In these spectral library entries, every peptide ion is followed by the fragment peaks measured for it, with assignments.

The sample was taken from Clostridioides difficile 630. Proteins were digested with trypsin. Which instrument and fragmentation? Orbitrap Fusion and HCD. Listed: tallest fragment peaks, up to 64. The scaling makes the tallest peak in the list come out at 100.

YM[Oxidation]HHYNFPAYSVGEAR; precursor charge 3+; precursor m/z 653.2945
-----
158.093	4% y(1)-NH3+
159.113	6%
169.097	22% internal PA
173.443	7%
175.119	15% y(1)+
223.108	5% internal YS-CO
229.130	8% y(2)-NH3+
230.081	12%
246.156	41% y(2)+
247.106	5% b(2)-CH4SO+
247.154	5%
251.102	5% internal YS
275.125	10% internal HH
278.114	5% internal YN
332.161	7% internal PAY
360.650	5%
375.199	5% y(3)+
384.166	5% b(3)-CH4SO+
399.670	8%
401.183	6%
409.160	4%
415.190	9% y(4)-NH3+
417.672	7%
419.193	4% internal PAYS
423.156	5% b(6)-NH3++
431.669	38% b(6)++
432.221	52% y(4)+
448.160	6%
459.206	5%
473.203	7%
475.242	8% y(9)++
482.693	11%
491.206	29%
493.231	5%
496.692	5% b(7)-NH3++
505.204	34% b(7)++
521.224	5% b(4)-CH4SO+
531.290	39% y(5)+
545.216	5% b(8)-NH3++
552.231	8% internal HHYN
553.729	14% b(8)++
557.230	10% a(4)+
562.238	6% internal HYNF
585.225	15% b(4)+
589.249	8% b(9)++
618.322	100% y(6)+
671.301	5%
684.290	5% b(5)-CH4SO+
699.296	9%
720.290	4% a(5)+
748.289	11% b(5)+
763.384	5%
764.367	5%
781.385	92% y(7)+
798.332	10% b(6)-CH4SO+
846.331	5%
852.422	62% y(8)+
862.330	23% b(6)+
917.406	7%
945.402	16% b(7)-CH4SO+
949.475	71% y(9)+
981.405	10% a(7)+
1009.399	36% b(7)+
1177.491	6% b(9)+
-----
Estimated confidence: very likely
Could also be: YMH[Oxidation]HYNFPAYSVGEAR - long shot

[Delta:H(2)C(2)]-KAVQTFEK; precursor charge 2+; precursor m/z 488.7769
-----
147.113	69% y(1)+
153.102	7%
155.118	44% b(1)+
173.445	12%
175.119	11%
181.097	6%
181.134	12%
186.124	12%
199.181	7%
209.128	13% b(2)-NH3+
221.129	5% internal TF-CO
223.156	6%
226.155	10% b(2)+
228.134	7% internal VQ
230.114	6% internal QT
240.134	18%
249.123	8% internal TF
258.145	50% y(2)-H2O+
260.149	5%
268.663	6% b(5)-H2O++
276.155	32% y(2)+
277.118	8% internal FE
289.162	6%
297.228	6% a(3)+
308.195	11% b(3)-NH3+
325.224	19% b(3)+
329.181	5% internal VQT
408.267	6%
423.226	21% y(3)+
436.255	34% b(4)-NH3+
453.282	16% b(4)+
458.243	7%
467.257	9%
471.256	8%
476.285	10%
479.769	6% precursor-H2O++
480.264	100% precursor-NH3++
483.599	6%
484.778	6%
493.278	7%
519.293	38%
524.273	25% y(4)+
528.296	34%
533.289	14%
536.320	28% b(5)-H2O+
537.305	58% b(5)-NH3+
554.330	30% b(5)+
567.818	22%
576.823	73%
634.316	6% y(5)-H2O+
635.306	11% y(5)-NH3+
652.330	15% y(5)+
656.382	8%
666.361	14%
673.411	6%
683.390	10% b(6)-H2O+
684.377	12% b(6)-NH3+
701.398	15% b(6)+
751.398	42% y(6)+
813.418	13% b(7)-NH3+
822.436	43% y(7)+
830.444	14% b(7)+
831.436	6%
848.455	11%
-----
Estimated confidence: very likely